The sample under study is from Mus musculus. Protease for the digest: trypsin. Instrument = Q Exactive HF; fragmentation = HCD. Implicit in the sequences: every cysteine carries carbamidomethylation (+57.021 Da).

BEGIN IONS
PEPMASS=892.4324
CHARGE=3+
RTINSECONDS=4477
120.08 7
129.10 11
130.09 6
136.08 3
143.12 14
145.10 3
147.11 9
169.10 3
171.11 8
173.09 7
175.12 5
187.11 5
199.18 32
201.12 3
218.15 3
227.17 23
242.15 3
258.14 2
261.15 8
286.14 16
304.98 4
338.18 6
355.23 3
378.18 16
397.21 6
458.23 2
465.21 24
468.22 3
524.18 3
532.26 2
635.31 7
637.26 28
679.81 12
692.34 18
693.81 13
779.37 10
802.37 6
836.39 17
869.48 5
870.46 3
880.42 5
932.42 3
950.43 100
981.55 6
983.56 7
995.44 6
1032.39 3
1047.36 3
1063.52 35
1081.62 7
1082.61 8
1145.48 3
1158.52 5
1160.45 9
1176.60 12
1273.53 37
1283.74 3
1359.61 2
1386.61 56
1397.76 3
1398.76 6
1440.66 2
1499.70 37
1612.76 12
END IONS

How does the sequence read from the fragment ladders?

The precursor ion (m/z 892.4324, charge 3+) has a neutral mass of 2674.275 Da.

y series (read from the C-terminus; start 19.018, water plus a proton):
y1 147.11: +128.09 = K
y2 218.15: +71.04 = A
y3 378.18: +160.03 = C(+57.02)
y4 465.21: +87.03 = S
y6 635.31: +170.10 = maybe A + V, or G + L/I; order not shown
y7 692.34: +57.03 = G
y8 779.37: +87.03 = S
y9 836.39: +57.02 = G
y? 950.43: +114.04 = a gap consistent with N, or G + G
y? 1063.52: +113.09 = L/I
y? 1176.60: +113.08 = L/I
MH+ minus the last y ion: 1498.68 = an open gap

Reading from the N-terminal end, the b series starts at a proton (1.007):
b2 227.17: +226.16 = a gap consistent with L/I + L/I
b3 355.23: +128.06 = Q
b? 880.42: +525.19 = an open gap
b? 995.44: +115.02 = D
b? 1158.52: +163.08 = Y
b? 1386.61: +228.09 = maybe M + P, or N + N; order not shown
b? 1499.70: +113.09 = L/I

So far the sequence reads <226.16>Q<525.19>DY<228.09>LLL<114.04>GSG<170.10>SCAK, with masses in place of the unread parts. Read L as L or I.

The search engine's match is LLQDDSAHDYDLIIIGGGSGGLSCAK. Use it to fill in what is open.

226.16: LL, 226.168 by calculation
525.19: DDSAH, 525.182 by calculation
228.09: DL, 228.111 by calculation
114.04: GG, 114.043 by calculation
170.10: GL, 170.106 by calculation
The whole peptide comes to 2674.291 Da, against 2674.275 measured.

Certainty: 99%
Peak annotations: 950.43 y11, 1386.61 b12, 1499.70 b13, 1273.53 b11, 1063.52 y12, 199.18 a2, 637.26 b11^2, 465.21 y4, 227.17 b2, 692.34 y7, 836.39 y9, 378.18 y3, 143.12 internal-IG-CO, 693.81 b12^2, 1176.60 y13, 1612.76 b14, 129.10 y1-H2O, 779.37 y8, 147.11 y1, 171.11 internal-IG, 635.31 y6, 130.09 y1-NH3, 995.44 b9, 1158.52 b10, 880.42 b8, 932.42 y11-H2O, 218.15 y2, 242.15 internal-LQ, 201.12 y2-NH3, 136.08 imm Y, 355.23 b3, 532.26 y12^2, 258.14 internal-GLS